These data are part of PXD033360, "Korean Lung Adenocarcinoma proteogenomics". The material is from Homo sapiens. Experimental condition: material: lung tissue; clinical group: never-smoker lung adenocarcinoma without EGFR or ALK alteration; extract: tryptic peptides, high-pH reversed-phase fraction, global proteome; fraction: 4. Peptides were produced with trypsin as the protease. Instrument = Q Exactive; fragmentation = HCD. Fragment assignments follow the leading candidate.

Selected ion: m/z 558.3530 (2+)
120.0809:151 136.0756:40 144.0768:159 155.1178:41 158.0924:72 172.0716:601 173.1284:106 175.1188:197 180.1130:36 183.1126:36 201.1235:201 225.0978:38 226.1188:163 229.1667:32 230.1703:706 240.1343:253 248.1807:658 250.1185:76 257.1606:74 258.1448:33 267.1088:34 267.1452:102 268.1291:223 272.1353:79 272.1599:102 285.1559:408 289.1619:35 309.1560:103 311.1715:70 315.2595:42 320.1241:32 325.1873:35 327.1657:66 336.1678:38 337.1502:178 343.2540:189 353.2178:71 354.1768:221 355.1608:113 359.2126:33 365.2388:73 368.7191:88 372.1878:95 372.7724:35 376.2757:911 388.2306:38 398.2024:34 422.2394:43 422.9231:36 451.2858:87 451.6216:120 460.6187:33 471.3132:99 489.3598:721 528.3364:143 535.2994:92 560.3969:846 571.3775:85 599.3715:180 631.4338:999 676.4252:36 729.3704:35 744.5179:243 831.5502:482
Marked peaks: {"y1": 376.2757, "y2": 489.3598, "y3": 560.3969, "y4": 631.4338, "y5": 744.5179, "y6": 831.5502, "b2": 172.0716, "b3": 285.1559, "b4": 372.1878, "b3-H2O": 267.1452, "b3-NH3": 268.1291, "b4-H2O": 354.1768, "b4-NH3": 355.1608, "a2": 144.0768, "a3": 257.1606, "int(LS-CO)": 173.1284, "int(LS-H2O)": 183.1126, "int(LS)": 201.1235, "int(GLS-H2O)": 240.1343, "int(GLS)": 258.1448, "int(SLA)": 272.1599, "tag ion": 230.1703}
Likeliest peptide: NGLSLAALK[TMT6plex], probability 99%
PTMs: a TMT 6/10/11-plex tag on K9
Elemental formula: C47[13C]4H91N12[15N]O14
Share of listed intensity explained: 67%
Bonds covered: 7 of 8
Protein: Histone H1.5 (H1-5, P16401)
Species: Homo sapiens
Residues the ladder does not order: N1-G2